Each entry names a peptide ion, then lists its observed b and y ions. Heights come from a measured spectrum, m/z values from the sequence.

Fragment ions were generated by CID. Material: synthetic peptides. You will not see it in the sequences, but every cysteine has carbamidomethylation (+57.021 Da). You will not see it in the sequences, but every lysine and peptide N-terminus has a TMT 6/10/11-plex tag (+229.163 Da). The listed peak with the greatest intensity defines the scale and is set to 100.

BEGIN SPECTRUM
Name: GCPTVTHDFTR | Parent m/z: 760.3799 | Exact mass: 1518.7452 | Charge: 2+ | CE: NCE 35
m/e	Intensity (%)	label
1097.525	100.0	b_8
423.235	85.0	y_3
1073.537	66.0	y_9
549.266	50.0	b_8++
447.222	37.0	b_2
744.391	36.0	b_5
845.439	29.0	b_6
645.323	20.0	b_4
776.369	20.0	y_6
622.800	16.0	b_9++
675.321	16.0	y_5
287.192	13.0	b_1
673.324	13.0	b_10++
1345.641	9.0	b_10
875.437	8.0	y_7
1233.568	8.0	y_10
538.262	7.0	y_4
982.498	7.0	b_7
491.753	6.0	b_7++
617.288	6.0	y_10++
976.485	5.0	y_8
1244.593	4.0	b_9
276.167	3.0	y_2
544.275	3.0	b_3
488.746	2.0	y_8++
537.272	2.0	y_9++
END SPECTRUM

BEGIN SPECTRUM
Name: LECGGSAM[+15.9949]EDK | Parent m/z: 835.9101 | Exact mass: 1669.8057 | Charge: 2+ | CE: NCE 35
m/e	Intensity (%)	label
376.276	100.0	y_1
1295.545	90.0	b_10
472.297	28.0	b_2
1199.523	22.0	y_9
904.440	16.0	b_7
1180.518	16.0	b_9
491.303	14.0	y_2
632.328	14.0	b_3
343.254	13.0	b_1
689.349	13.0	b_4
746.370	13.0	b_5
1039.493	13.0	y_8
620.345	11.0	y_3
1328.566	9.0	y_10
767.381	8.0	y_4
1051.475	6.0	b_8
925.450	5.0	y_6
491.739	4.0	y_7++
982.471	3.0	y_7
664.787	2.0	y_10++
600.265	1.0	y_9++
END SPECTRUM

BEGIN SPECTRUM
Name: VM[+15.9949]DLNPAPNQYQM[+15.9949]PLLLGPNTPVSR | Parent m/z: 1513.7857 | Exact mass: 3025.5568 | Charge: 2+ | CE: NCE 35
m/e	Intensity (%)	label
827.437	100.0	y_8
1263.742	88.2	y_12
818.428	64.7	b_5
986.518	58.8	b_7
940.521	52.9	y_9
770.416	35.3	y_7
591.301	29.4	b_3
1053.605	29.4	y_10
1410.777	17.7	y_13
1616.794	17.7	b_12
1763.829	17.7	b_13
704.385	11.8	b_4
851.453	11.8	y_15++
915.481	11.8	b_6
1197.614	11.8	b_9
1325.672	11.8	b_10
1701.899	11.8	y_15
458.272	5.9	y_4
1105.075	5.9	y_20++
1488.735	5.9	b_11
1538.836	5.9	y_14
1973.966	5.9	b_15
END SPECTRUM